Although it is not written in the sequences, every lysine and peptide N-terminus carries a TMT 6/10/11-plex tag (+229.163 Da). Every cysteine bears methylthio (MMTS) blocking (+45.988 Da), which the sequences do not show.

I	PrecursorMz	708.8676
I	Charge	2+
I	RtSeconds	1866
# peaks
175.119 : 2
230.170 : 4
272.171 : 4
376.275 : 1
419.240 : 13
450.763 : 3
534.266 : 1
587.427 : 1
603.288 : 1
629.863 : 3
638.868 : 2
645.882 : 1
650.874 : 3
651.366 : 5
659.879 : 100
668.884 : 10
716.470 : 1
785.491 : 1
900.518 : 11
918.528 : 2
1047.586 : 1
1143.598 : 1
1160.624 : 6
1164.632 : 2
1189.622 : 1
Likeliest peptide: KES[Phospho]DFPR
Chance of being right: 99%
Explained intensity: 79%; Backbone bonds with an ion: 6 of 6; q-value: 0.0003; Protein: Xin actin-binding repeat-containing protein 2 (Xirp2, Q4U4S6); Protein positions: 2342-2348; Taxon: Mus musculus; Neutral mass: 1415.721 Da; Order taken from the database: none
Fragment matches:
175.119: y1
230.170: cleaved tag
272.171: y2
419.240: y3
450.763: b4-H3PO4++
534.266: y4
587.427: b1
603.288: y5-H3PO4
659.879: precursor-H3PO4++
716.470: b2
785.491: b3-H3PO4
900.518: b4-H3PO4
1047.586: b5-H3PO4

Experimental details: The origin of the sample is Mus musculus. Experimental condition: strain: C57BL/6J; material: quadriceps muscle; extract: TiO2 phosphopeptide enrichment (acetyl-lysine flow-through); sex: female; mixed groups: young, aged, aged + Corylin, pooled reference. Protease: trypsin. Recorded on Orbitrap Fusion Lumos.